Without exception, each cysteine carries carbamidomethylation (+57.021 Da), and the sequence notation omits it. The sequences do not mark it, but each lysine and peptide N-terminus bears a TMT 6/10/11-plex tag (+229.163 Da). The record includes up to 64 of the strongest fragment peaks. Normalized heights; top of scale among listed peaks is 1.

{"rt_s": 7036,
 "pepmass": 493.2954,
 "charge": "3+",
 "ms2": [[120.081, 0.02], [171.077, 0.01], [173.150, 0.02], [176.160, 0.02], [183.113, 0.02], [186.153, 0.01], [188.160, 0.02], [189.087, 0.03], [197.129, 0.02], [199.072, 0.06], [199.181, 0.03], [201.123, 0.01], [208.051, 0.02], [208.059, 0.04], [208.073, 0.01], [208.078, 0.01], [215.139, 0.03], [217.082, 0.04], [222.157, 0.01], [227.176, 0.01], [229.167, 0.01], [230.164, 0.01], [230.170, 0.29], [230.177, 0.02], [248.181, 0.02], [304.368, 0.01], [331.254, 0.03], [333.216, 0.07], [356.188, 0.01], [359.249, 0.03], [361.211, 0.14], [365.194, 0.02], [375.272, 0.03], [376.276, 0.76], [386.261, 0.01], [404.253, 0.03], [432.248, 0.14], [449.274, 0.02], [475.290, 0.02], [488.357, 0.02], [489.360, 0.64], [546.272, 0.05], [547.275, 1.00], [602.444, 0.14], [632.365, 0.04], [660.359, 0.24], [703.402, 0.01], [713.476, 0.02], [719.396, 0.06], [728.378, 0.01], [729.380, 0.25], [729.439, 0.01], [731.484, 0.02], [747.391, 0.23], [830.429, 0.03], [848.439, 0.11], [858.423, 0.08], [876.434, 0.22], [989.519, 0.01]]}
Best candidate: MADLSELLK
Probability correct: 0.99
Chemical formula: C60[13C]8H118N12[15N]2O19S
Calculated mass: 1476.8627 Da
Bonds covered: 8 of 8
Protein: Heme oxygenase 2 (HMOX2, P30519)
Residues: 30-38
Species: Homo sapiens
Precursor neutral mass: 1476.864 Da
Residues the ladder does not order: none
What each peak is:
ion	m/z
y1	376.276
y2	489.360
y3	602.444
y4	731.484
b1	361.211
b2	432.248
b3	547.275
b4	660.359
b5	747.391
b6	876.434
b7	989.519
y1-NH3	359.249
y4-H2O	713.476
b5-H2O	729.380
b6-H2O	858.423
a1	333.216
a2	404.253
a4	632.365
a5	719.396
a6	848.439
int. LS-H2O	183.113
int. SE-CO	189.087
int. SE-H2O	199.072
int. LL-CO	199.181
int. LS	201.123
int. SE	217.082
int. LL	227.176
intact tag	230.170

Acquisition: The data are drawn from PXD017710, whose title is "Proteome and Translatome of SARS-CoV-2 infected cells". Taxonomy: Homo sapiens. Sample conditions: run type: fraction series; material: cells; fraction: 5. Proteins were digested with trypsin. Fragment spectra were generated by HCD and measured on Q Exactive HF.